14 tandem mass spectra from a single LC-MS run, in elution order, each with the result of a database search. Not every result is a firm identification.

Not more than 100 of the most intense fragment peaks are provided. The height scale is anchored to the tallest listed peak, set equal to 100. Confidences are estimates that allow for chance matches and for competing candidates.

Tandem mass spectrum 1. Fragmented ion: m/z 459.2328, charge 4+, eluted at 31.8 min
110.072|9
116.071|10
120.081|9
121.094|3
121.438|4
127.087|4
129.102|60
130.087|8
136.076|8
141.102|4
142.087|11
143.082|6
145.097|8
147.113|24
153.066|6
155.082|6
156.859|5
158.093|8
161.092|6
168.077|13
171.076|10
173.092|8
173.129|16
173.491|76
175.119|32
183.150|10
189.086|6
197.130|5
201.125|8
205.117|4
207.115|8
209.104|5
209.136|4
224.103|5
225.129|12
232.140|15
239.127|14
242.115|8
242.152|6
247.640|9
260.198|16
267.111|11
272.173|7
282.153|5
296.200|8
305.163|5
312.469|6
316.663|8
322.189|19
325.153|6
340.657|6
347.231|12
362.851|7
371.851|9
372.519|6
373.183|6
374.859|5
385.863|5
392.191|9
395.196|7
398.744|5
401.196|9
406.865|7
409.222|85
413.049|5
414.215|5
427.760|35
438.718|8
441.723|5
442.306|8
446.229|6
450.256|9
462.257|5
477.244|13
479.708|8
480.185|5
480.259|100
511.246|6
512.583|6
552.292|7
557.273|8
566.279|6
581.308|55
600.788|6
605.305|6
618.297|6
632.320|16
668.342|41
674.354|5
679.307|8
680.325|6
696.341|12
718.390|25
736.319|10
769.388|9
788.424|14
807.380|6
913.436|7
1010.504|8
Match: K(cm)VAHSDKPGSTSTASFR [0.20]; else KVAHSDK(cm)PGSTSTASFR [0.05]
Observed mass: 1832.902 Da
Fragment ions for the leading candidate:
y1	175.119
y2	322.189
y3	409.222
y3++	205.117
y4	480.259
y6	668.342
y7	769.388
y9	913.436
y10	1010.504
b4++	247.640
b5	581.308
b6	696.341
y1-NH3	158.093
y2-NH3	305.163
y3-NH3	392.191
y4-H2O	462.257
b4-NH3	477.244
b4-NH3++	239.127
b5-H2O++	282.153
b6-NH3	679.307
b12-H2O++	618.297
internal PGS-H2O	224.103
internal PGS	242.115
H immonium	110.072
F immonium	120.081

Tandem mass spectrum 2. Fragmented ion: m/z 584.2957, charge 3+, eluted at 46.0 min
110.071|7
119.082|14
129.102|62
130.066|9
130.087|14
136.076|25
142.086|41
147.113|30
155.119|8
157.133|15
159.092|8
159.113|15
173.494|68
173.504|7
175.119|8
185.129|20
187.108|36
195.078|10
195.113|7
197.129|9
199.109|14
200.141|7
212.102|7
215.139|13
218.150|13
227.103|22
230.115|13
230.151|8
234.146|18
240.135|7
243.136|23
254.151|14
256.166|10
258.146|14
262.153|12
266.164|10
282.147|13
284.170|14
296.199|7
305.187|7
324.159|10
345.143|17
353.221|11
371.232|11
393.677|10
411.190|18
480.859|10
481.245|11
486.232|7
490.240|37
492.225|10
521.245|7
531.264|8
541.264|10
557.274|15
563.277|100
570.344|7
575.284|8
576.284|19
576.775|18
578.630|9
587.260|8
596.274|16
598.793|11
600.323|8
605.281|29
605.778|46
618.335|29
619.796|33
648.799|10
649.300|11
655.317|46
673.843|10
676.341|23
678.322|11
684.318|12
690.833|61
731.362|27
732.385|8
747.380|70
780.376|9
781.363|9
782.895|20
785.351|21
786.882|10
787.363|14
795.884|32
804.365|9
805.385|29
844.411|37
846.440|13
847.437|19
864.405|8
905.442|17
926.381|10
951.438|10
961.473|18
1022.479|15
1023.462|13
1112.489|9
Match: K(cm)ALAAGGYDVEKNNSR [0.75]
Observed mass: 1749.865 Da
Fragment ions:
y1	175.119
y2	262.153
y4	490.240
y5	618.335
y6	747.380
y8	961.473
y8++	481.245
y11++	619.796
y12++	655.317
y13++	690.833
y15++	782.895
b2	258.146
b3	371.232
b9	905.442
y5-H2O	600.323
b2-H2O	240.135
b3-H2O	353.221
b15-NH3++	780.376
a1	159.113
a2	230.151
p-NH3+++	578.630
internal ALA	256.166
internal EKNN	486.232
Y immonium	136.076

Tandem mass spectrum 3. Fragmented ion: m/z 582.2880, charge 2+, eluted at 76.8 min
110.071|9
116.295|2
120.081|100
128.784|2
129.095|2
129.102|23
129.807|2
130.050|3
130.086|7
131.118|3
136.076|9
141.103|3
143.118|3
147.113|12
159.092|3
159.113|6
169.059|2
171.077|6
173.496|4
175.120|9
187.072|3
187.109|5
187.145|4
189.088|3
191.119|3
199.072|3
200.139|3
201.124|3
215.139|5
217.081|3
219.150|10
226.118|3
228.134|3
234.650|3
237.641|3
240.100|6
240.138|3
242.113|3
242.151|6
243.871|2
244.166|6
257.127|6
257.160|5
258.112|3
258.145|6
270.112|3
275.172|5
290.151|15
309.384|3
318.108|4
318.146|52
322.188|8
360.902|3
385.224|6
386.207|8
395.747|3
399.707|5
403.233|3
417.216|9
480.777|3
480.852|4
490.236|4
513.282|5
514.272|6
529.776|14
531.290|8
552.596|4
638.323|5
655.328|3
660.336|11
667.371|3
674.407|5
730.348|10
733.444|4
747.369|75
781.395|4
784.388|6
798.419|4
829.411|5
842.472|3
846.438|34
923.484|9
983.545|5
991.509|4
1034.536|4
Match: (fo)-AAFVSEQQQK [0.90]
Calculated monoisotopic mass: 1162.5619 Da; Error: -0.3 ppm; Intensity explained: 65%; Cleavages seen: 8 of 9; Observed mass: 1162.561 Da
Fragment ions:
y1	147.113
y2	275.172
y3	403.233
y4	531.290
y5	660.336
y6	747.369
y7	846.438
b2	171.077
b3	318.146
b4	417.216
y1-H2O	129.102
y1-NH3	130.086
y2-NH3	258.145
y3-H2O	385.224
y3-NH3	386.207
y4-H2O	513.282
y4-NH3	514.272
y6-NH3	730.348
y7-NH3	829.411
a3	290.151
internal VS-CO	159.113
internal VS	187.109
internal SE-CO	189.088
internal SE-H2O	199.072
internal SE	217.081
internal EQ-H2O	240.100
internal QQ	257.127
internal EQ	258.112
F immonium	120.081

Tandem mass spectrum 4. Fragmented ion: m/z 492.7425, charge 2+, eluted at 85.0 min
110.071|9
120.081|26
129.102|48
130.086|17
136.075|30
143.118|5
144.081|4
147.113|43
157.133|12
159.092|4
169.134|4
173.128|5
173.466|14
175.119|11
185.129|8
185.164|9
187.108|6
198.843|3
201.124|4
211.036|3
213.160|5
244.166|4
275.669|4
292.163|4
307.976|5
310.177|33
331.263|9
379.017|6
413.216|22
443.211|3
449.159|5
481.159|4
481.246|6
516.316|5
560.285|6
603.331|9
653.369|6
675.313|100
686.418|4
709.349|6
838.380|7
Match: (fo)-RLDFDYK [0.75]
Observed mass: 983.470 Da
Fragment ions:
y1	147.113
y2	310.177
b3	413.216
b4	560.285
b5	675.313
b6	838.380
y1-H2O	129.102
y1-NH3	130.086
F immonium	120.081
Y immonium	136.075

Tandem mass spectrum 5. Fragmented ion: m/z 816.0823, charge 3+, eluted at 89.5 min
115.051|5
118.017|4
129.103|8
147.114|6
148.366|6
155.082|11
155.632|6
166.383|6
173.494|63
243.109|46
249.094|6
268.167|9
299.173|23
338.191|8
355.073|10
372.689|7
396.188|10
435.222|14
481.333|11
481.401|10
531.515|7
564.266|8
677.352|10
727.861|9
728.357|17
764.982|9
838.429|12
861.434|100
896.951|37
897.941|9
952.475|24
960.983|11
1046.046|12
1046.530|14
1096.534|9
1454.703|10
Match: GGQIGLQAPGLSVS(fo)GPQGHLESGSGK [0.20]; else GGQIGLQAPGLS(fo)VSGPQGHLESGSGK [0.20]
Observed mass: 2445.225 Da
Fragment ions for the leading candidate:
y1	147.114
y5	435.222
y6	564.266
y7	677.352
y11	1096.534
y15	1454.703
y15++	727.861
y18++	861.434
y19++	896.951
y20++	960.983
y22++	1046.046
b2	115.051
b3	243.109
y1-H2O	129.103
y20-NH3++	952.475
b4-H2O	338.191
b5-NH3	396.188
internal PG	155.082
internal PGL	268.167
internal GQI	299.173

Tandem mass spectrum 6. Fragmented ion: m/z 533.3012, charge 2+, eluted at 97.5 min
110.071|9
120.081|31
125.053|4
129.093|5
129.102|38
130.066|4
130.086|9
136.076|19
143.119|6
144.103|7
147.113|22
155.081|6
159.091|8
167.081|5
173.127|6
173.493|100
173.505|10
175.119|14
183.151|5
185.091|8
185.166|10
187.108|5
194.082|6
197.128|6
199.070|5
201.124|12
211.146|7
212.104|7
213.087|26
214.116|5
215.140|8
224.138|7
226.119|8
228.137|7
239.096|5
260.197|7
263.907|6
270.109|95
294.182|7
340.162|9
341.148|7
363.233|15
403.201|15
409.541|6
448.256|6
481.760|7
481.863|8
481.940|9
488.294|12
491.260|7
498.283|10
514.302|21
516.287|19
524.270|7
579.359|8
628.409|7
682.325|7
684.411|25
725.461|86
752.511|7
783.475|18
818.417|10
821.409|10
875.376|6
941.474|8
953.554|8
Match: (fo)-SPGAPGPLTLK [0.80]; else S(fo)PGAPGPLTLK [0.10]
Observed mass: 1064.588 Da
Fragment ions for the leading candidate:
y1	147.113
y2	260.197
y6	628.409
y7	725.461
y7++	363.233
b2	213.087
b3	270.109
b4	341.148
y1-H2O	129.102
y1-NH3	130.086
a2	185.091
internal PGA	226.119

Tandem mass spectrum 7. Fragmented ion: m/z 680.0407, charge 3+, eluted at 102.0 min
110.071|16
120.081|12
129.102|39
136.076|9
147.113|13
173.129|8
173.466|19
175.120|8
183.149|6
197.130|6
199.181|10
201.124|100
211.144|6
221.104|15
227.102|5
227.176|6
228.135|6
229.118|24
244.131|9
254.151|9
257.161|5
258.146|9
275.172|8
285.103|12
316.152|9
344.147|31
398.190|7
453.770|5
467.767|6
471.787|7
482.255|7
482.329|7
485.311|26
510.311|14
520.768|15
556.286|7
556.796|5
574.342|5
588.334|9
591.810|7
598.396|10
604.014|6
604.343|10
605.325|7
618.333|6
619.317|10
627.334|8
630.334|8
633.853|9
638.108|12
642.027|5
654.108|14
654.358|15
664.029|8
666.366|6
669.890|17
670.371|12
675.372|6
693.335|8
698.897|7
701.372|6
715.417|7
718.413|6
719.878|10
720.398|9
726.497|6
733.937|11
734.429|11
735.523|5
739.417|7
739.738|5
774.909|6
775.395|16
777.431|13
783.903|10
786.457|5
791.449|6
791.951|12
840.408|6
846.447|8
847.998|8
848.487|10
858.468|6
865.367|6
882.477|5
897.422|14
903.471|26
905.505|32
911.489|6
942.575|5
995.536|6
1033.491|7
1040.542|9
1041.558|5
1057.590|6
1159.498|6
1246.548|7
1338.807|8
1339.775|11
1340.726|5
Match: DIDLDKPLADSEKLPIQK [0.99]
Calculated monoisotopic mass: 2037.0994 Da; Error: +0.4 ppm; Intensity explained: 36%; Cleavages seen: 12 of 17; Observed mass: 2037.100 Da
Fragment ions:
y1	147.113
y2	275.172
y4	485.311
y5	598.396
y6	726.497
y8	942.575
y8++	471.787
y9	1057.590
y12++	669.890
y13++	733.937
y14++	791.449
y15++	847.998
y16++	905.505
b2	229.118
b3	344.147
b16++	882.477
y1-H2O	129.102
y2-H2O	257.161
y2-NH3	258.146
b9-H2O++	482.255
a2	201.124
a3	316.152

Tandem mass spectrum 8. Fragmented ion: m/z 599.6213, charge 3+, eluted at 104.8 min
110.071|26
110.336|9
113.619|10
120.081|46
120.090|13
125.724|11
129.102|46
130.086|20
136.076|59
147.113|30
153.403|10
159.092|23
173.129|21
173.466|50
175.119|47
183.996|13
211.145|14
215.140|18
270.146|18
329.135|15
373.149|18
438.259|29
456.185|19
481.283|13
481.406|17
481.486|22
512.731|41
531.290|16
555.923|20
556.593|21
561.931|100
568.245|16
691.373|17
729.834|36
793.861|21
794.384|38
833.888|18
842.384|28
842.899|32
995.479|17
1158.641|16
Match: LPQFVQSADLEVQER and a calcium ion in place of two protons (+37.947 Da), position not fixed by the fragments [0.40]
Observed mass: 1795.842 Da
Fragment ions:
y1	175.119
y4	531.290
y12++	729.834
y13++	793.861
y14++	842.384
y14+++	561.931
b2	211.145
F immonium	120.081

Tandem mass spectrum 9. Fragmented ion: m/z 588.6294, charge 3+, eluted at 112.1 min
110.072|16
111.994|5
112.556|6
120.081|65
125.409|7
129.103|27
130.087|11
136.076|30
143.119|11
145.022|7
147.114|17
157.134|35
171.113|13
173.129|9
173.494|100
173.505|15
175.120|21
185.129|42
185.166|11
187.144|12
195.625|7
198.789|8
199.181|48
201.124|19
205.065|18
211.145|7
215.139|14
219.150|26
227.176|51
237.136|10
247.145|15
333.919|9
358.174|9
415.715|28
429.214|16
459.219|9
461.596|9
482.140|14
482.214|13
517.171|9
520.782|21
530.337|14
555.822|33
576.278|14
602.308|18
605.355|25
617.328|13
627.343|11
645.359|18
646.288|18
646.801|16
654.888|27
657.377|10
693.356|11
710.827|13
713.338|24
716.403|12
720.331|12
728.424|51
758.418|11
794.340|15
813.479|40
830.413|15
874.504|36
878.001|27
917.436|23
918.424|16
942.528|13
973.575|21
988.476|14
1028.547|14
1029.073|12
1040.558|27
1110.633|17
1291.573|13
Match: LLVFSTDAGFHFAGD(-h2o)GK [0.85]
Calculated monoisotopic mass: 1762.8679 Da; Error: -0.8 ppm; Intensity explained: 27%; Cleavages seen: 9 of 16; Observed mass: 1762.866 Da
Fragment ions:
y1	147.114
y4	358.174
y5	429.214
y6	576.278
y7	713.338
y9	917.436
y9++	459.219
y10	988.476
y13	1291.573
y13++	646.288
b2	227.176
y1-H2O	129.103
y1-NH3	130.087
y14-H2O++	710.827
b7-H2O	758.418
a2	199.181
H immonium	110.072
F immonium	120.081

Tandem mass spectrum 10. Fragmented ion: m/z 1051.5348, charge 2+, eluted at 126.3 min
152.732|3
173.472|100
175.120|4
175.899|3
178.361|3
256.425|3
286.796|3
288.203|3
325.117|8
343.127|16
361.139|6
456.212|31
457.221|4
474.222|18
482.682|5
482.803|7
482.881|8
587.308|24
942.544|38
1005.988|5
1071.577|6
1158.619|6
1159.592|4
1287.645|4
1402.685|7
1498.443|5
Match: (fo)-ASSSILIDESEPTTNIQIR [0.85]
Calculated monoisotopic mass: 2101.0539 Da; Error: +0.5 ppm; Intensity explained: 50%; Cleavages seen: 10 of 18; Observed mass: 2101.055 Da
Fragment ions:
y1	175.120
y2	288.203
y8	942.544
y9	1071.577
y10	1158.619
y11	1287.645
y12	1402.685
b4	361.139
b5	474.222
b6	587.308
b4-H2O	343.127
b5-H2O	456.212

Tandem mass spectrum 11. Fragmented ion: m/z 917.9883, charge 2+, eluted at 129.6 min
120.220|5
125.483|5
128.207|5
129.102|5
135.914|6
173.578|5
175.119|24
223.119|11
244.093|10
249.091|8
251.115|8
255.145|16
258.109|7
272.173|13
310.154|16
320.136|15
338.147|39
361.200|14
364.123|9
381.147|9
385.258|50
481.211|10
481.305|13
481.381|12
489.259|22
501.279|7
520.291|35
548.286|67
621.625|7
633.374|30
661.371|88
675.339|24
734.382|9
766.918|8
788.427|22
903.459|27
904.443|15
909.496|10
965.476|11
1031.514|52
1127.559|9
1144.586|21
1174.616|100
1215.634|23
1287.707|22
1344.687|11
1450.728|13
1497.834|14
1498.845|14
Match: (ac)-HASPILPITEFSDIPR [0.85]
Calculated monoisotopic mass: 1833.9625 Da; Error: -0.2 ppm; Intensity explained: 62%; Cleavages seen: 8 of 15; Observed mass: 1833.962 Da
Fragment ions:
y1	175.119
y2	272.173
y3	385.258
y6	734.382
y10	1174.616
y11	1287.707
y13	1497.834
b2	251.115
b3	338.147
b5	548.286
b6	661.371
b13	1450.728
y2-NH3	255.145
b3-H2O	320.136
a2	223.119
a3	310.154
a5	520.291
a6	633.374
internal PITEFS	675.339
y13 isotope	1498.845

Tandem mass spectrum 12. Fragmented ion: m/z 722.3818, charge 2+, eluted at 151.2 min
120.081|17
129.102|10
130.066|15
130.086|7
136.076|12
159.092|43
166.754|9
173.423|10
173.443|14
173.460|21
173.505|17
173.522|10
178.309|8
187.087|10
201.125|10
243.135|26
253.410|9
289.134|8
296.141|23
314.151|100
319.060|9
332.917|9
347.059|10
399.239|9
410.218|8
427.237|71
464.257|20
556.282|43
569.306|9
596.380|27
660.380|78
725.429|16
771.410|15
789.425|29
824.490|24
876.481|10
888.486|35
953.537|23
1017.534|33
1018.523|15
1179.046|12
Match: (fo)-VWLEVEPVGM(ox)LK [0.90]
Calculated monoisotopic mass: 1442.7479 Da; Error: +0.8 ppm; Intensity explained: 72%; Cleavages seen: 6 of 11; Observed mass: 1442.749 Da
Fragment ions:
y4	464.257
y6	660.380
y7	789.425
y8	888.486
y9	1017.534
b2	314.151
b3	427.237
b4	556.282
y1-H2O	129.102
y1-NH3	130.086
y6-CH4SO	596.380
y7-CH4SO	725.429
y7-H2O	771.410
y8-CH4SO	824.490
y9-CH4SO	953.537
b2-H2O	296.141
a3	399.239
internal LE	243.135
W immonium	159.092

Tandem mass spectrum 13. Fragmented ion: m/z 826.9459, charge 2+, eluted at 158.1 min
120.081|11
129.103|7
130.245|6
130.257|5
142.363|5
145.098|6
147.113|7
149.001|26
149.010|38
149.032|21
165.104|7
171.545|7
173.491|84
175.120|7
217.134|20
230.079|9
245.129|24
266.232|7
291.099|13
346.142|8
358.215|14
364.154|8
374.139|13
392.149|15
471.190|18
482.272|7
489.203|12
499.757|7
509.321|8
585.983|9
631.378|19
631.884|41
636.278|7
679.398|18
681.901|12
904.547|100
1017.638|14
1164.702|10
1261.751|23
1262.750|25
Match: (fo)-FDTPFLPKPLFFR [0.85]
Calculated monoisotopic mass: 1651.8763 Da; Error: +0.6 ppm; Intensity explained: 56%; Cleavages seen: 7 of 12; Observed mass: 1651.877 Da
Fragment ions:
y1	175.120
y5	679.398
y7	904.547
y8	1017.638
y8++	509.321
y9	1164.702
y10	1261.751
y10++	631.378
y11++	681.901
b2	291.099
b3	392.149
b4	489.203
b5	636.278
b3-H2O	374.139
b4-H2O	471.190
a3	364.154
internal PF-CO	217.134
internal PF	245.129
internal PFL	358.215
F immonium	120.081
y10 isotope	1262.750

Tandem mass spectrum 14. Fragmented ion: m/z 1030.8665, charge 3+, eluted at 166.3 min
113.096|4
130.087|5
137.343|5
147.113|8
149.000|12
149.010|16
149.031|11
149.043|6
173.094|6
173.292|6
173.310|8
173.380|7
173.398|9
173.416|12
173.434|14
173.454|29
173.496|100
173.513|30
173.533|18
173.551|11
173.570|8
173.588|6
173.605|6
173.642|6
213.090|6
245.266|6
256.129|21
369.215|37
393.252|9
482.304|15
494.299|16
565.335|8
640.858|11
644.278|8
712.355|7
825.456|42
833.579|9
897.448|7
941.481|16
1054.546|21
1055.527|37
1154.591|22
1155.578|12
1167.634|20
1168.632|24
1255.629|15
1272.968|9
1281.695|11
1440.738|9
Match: (fo)-NIILEEGKEILVGDVGQTVDDPYATFVK [0.40]
Observed mass: 3089.578 Da
Fragment ions:
y1	147.113
y3	393.252
y4	494.299
y5	565.335
y7	825.456
y10	1154.591
y11	1255.629
b2	256.129
b3	369.215
b4	482.304
b9	1054.546
b10	1167.634
b11++	640.858
y1-NH3	130.087
y17-NH3++	897.448
b10 isotope	1168.632

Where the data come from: The biological source of the sample is Homo sapiens. Doxycycline-induced BirA-Rho GTPase, 50 uM biotin 16 h, RIPA lysis, streptavidin pulldown, gel stacking band, trypsin digestion, nanoLC 3 h gradient, Orbitrap Fusion HCD, Mascot search. Conditions of this sample: material: immortalized podocytes, streptavidin pulldown; treatment: BioID bait Cdc42; genotype: wild type. For digestion, trypsin was used. Instrument of acquisition: Orbitrap Fusion.